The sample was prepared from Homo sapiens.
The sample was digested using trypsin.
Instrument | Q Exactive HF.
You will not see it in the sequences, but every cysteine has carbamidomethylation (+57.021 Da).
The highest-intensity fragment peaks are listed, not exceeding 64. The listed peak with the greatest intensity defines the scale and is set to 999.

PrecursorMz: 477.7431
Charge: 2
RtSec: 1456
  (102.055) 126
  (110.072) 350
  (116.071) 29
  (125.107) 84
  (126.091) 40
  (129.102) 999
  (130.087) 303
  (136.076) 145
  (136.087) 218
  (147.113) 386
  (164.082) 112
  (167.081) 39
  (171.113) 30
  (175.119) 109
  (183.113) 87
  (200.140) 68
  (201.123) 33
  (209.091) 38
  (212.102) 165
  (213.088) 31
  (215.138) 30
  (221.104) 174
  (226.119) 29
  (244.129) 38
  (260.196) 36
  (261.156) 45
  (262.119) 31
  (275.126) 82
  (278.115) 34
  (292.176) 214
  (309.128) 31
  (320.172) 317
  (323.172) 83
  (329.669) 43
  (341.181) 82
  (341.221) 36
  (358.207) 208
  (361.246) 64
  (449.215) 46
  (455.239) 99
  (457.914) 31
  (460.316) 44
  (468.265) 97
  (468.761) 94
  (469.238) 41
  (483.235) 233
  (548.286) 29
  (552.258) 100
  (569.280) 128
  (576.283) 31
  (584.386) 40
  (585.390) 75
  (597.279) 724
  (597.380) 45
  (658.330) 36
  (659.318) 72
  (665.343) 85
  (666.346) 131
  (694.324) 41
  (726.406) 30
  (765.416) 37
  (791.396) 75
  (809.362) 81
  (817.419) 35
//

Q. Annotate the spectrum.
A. {"110.072": "immonium H", "129.102": "y1-H2O", "130.087": "y1-NH3", "136.076": "immonium Y", "136.087": "a1", "147.113": "y1", "164.082": "b1", "212.102": "NP internal", "221.104": "b2", "244.129": "y2-NH3", "261.156": "y2", "278.115": "YN internal", "292.176": "a3", "320.172": "b3", "341.181": "y3-NH3", "358.207": "y3", "455.239": "a4", "483.235": "b4", "569.280": "a5", "597.279": "b5", "694.324": "b6", "791.396": "y7"}

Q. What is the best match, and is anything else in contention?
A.
#1 (+26.02)-HGVYNPNK [85%]

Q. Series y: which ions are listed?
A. y1, y2, y3 and y7.

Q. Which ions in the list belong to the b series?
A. b1, b2, b3, b4, b5 and b6.

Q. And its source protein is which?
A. Malate dehydrogenase, mitochondrial (MDH2, P40926), residues 158 to 165.

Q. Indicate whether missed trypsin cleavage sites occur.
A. Zero missed sites.